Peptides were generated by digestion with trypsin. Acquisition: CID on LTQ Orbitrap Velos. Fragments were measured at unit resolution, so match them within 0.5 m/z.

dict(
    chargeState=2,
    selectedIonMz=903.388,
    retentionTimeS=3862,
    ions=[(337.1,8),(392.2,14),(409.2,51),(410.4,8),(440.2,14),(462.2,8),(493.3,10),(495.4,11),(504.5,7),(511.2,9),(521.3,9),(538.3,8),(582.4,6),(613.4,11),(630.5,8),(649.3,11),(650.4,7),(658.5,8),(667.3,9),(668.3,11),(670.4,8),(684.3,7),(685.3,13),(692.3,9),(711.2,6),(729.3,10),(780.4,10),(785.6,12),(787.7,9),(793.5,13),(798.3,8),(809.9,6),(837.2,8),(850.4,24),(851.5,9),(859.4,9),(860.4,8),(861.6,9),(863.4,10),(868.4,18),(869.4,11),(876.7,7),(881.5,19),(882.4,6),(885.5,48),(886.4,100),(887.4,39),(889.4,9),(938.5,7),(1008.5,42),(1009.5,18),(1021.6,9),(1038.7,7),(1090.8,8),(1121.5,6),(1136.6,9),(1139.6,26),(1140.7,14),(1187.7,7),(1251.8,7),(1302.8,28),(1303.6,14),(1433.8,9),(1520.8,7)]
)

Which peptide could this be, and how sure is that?
TLASMYMTGGTTEDAEK
Posterior probability: 90%
Other contenders: none found

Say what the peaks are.
462.2 y4; 504.5 b5; 649.3 b6-H2O; 667.3 b6; 692.3 y6; 780.4 b7-H2O; 793.5 y7; 798.3 b7; 850.4 y8; 851.5 y8 isotope; 881.5 b8-H2O; 882.4 b8-H2O isotope; 889.4 y9-H2O; 938.5 b9-H2O; 1008.5 y10; 1009.5 y10 isotope; 1121.5 y11-H2O; 1139.6 y11; 1140.7 y11 isotope; 1187.7 a12; 1520.8 y14

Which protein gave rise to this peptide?
Tetratricopeptide repeat protein (MXAN_4208, Q1D4P0), residues 106 to 122.